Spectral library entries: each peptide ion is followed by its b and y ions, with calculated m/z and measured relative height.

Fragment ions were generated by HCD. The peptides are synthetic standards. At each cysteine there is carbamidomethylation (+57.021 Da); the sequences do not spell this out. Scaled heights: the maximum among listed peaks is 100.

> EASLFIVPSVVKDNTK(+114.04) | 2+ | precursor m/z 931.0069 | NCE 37
201.09 18 b2
261.16 72 y1
288.12 47 b3
362.20 25 y2
401.20 28 b4
476.25 11 y3
548.27 31 b5
591.27 14 y4
661.36 4 b6
719.37 83 y5
818.44 32 y6
917.51 11 y7
944.51 9 b9
1004.54 12 y8
1101.59 100 y9
1200.66 20 y10
1313.74 6 y11
1385.77 6 b13

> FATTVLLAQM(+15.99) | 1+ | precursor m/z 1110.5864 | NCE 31
166.05 88 y1
219.11 41 b2
294.11 72 y2
320.16 35 b3
365.15 100 y3
478.23 98 y4
520.28 62 b5
591.32 40 y5
633.36 73 b6

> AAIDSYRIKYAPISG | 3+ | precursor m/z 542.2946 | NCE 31
143.08 44 b2
163.07 100 y2
256.17 17 b3
371.19 5 b4
373.21 23 y4
444.25 6 y5
445.74 2 b8²⁺
458.22 2 b5
509.79 6 b9²⁺
584.33 2 y10²⁺
591.32 6 b10²⁺
607.31 2 y6
626.84 18 b11²⁺
627.85 15 y11²⁺
675.36 7 b12²⁺
685.36 47 y12²⁺
731.91 12 b13²⁺
741.90 72 y13²⁺
777.42 27 y14²⁺
890.47 6 b8
1018.57 3 b9
1181.63 7 b10
1252.67 5 b11

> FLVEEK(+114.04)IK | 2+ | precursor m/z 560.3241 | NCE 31
147.11 3 y1
260.20 2 y2
261.16 44 b2
360.23 3 b3
430.25 4 y6²⁺
486.79 2 y7²⁺
502.33 8 y3
631.38 20 y4
760.42 48 y5
859.49 100 y6
972.57 12 y7

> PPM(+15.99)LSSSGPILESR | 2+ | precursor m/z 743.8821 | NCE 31
175.12 21 y1
195.11 7 b2
262.15 60 y2
342.15 23 b3
391.19 9 y3
455.23 6 b4
504.28 14 y4
542.26 4 b5
629.30 4 b6
695.36 100 y13²⁺
714.41 19 y6
771.44 38 y7
858.47 48 y8
945.50 60 y9
983.49 4 b10
1032.53 99 y10
1145.62 62 y11
1225.61 6 b12
1292.65 11 y12
1389.70 11 y13